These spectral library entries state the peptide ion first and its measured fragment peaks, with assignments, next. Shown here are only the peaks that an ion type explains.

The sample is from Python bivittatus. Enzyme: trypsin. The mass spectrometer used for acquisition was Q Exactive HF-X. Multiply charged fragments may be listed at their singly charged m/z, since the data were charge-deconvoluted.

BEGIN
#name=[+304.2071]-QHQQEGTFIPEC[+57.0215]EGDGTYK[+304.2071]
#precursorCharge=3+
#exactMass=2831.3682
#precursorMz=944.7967
(120.081, 34) <immonium F>,
(199.108, 38) <PE-CO internal>,
(227.102, 86) <PE internal>,
(290.080, 45) <EC[+57.0215] internal>,
(305.214, 50) <cleaved tag>,
(387.133, 97) <PEC[+57.0215] internal>,
(433.273, 75) <b1>,
(451.320, 215) <y1>,
(462.128, 29) <C[+57.0215]EGD internal>,
(516.176, 58) <PEC[+57.0215]E internal>,
(542.337, 31) <a2>,
(570.332, 153) <b2>,
(614.383, 199) <y2>,
(688.224, 78) <PEC[+57.0215]EGD internal>,
(698.390, 210) <b3>,
(715.430, 75) <y3>,
(772.453, 281) <y4>,
(798.454, 36) <a4>,
(826.449, 220) <b4>,
(887.479, 64) <y5>,
(926.495, 61) <y6-H2O>,
(955.491, 289) <b5>,
(1012.513, 220) <b6>,
(1055.534, 23) <y7-H2O>,
(1073.543, 72) <y7>,
(1085.565, 90) <a7>,
(1095.550, 999) <b7-H2O>,
(1113.560, 380) <b7>,
(1232.635, 233) <a8>,
(1233.567, 78) <y8>,
(1242.617, 374) <b8-H2O>,
(1260.629, 358) <b8>,
(1345.717, 91) <a9>,
(1362.617, 30) <y9>,
(1373.713, 237) <b9>,
(1441.659, 103) <y10-H2O>,
(1459.670, 547) <y10>,
(1572.752, 38) <y11>
END
Est. probability: 0.99

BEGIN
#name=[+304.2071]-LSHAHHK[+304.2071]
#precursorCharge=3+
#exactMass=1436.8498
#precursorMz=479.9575
(110.072, 999) <immonium H>,
(275.125, 69) <HH internal>,
(294.693, 545) <y2²⁺>,
(305.215, 156) <cleaved tag>,
(321.698, 76) <b3²⁺>,
(363.223, 89) <y3²⁺>,
(418.298, 75) <b1>,
(451.320, 590) <y1>,
(505.331, 217) <b2>,
(588.379, 352) <y2>,
(614.395, 118) <a3>,
(624.376, 95) <b3-H2O>,
(642.388, 198) <b3>,
(685.430, 57) <a4>,
(713.426, 359) <b4>,
(725.438, 73) <y3>,
(850.481, 70) <b5>
END
Est. probability: 0.99

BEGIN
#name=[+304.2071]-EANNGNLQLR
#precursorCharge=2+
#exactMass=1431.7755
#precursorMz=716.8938
(112.087, 10) <immonium R-NH3>,
(158.092, 24) <y1-NH3>,
(175.119, 99) <y1>,
(271.176, 21) <y2-NH3>,
(288.203, 14) <y2>,
(305.214, 19) <cleaved tag>,
(399.235, 11) <y3-NH3>,
(406.262, 20) <a1>,
(416.261, 14) <y3>,
(434.257, 72) <b1>,
(505.294, 24) <b2>,
(529.346, 19) <y4>,
(619.337, 27) <b3>,
(626.361, 15) <y5-NH3>,
(700.410, 26) <y6>,
(707.888, 10) <p-H2O²⁺>,
(733.380, 20) <b4>,
(790.402, 37) <b5>,
(797.426, 20) <y7-NH3>,
(814.453, 24) <y7>,
(887.418, 10) <b6-NH3>,
(904.444, 65) <b6>,
(911.469, 16) <y8-NH3>,
(928.496, 32) <y8>,
(999.533, 130) <y9>,
(1017.528, 64) <b7>,
(1145.586, 24) <b8>,
(1432.782, 999) <p>
END
Est. probability: 0.99